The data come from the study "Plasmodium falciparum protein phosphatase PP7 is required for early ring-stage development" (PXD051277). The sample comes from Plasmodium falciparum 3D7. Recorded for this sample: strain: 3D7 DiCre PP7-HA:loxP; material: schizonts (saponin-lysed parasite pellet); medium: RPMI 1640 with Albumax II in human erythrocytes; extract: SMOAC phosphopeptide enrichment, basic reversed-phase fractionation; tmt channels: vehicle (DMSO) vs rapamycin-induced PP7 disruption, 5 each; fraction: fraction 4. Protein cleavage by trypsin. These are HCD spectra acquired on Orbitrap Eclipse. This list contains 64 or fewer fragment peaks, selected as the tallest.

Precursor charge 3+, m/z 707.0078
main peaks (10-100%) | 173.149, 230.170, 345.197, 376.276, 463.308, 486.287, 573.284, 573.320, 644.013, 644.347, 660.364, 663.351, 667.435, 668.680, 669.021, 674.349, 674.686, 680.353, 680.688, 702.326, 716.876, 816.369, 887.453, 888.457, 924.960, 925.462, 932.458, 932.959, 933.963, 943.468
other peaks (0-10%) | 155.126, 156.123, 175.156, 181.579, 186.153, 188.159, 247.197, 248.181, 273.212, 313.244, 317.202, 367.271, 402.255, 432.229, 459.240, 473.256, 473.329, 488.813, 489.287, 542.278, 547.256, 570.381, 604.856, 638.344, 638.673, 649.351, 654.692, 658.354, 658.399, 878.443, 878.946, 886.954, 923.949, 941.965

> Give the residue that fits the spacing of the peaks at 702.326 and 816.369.
The gap equals 114.043 and corresponds to asparagine (N), which has a residue mass of 114.043.

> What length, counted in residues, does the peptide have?
The peptide has 11 residues.

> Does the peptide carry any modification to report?
Yes, it has a TMT 6/10/11-plex tag on the N-terminus, carbamidomethylation on C6, phosphorylation on S7, a TMT 6/10/11-plex tag on K10 and a TMT 6/10/11-plex tag on K11.

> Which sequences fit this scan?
{"[TMT6plex]-DNNENC[Carbamidomethyl]S[Phospho]NEK[TMT6plex]K[TMT6plex]": 0.99}

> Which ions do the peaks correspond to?
230.170	cleaved tag
317.202	a1
345.197	b1
367.271	y2(2+)
376.276	y1
459.240	b2
488.813	y4(2+)
573.284	b3
660.364	y7-98(2+)
674.349	parent-98(3+)
702.326	b4
816.369	b5

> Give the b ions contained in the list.
b1, b2, b3, b4 and b5.

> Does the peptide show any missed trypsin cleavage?
No cut occurred after K10, so the count is 1.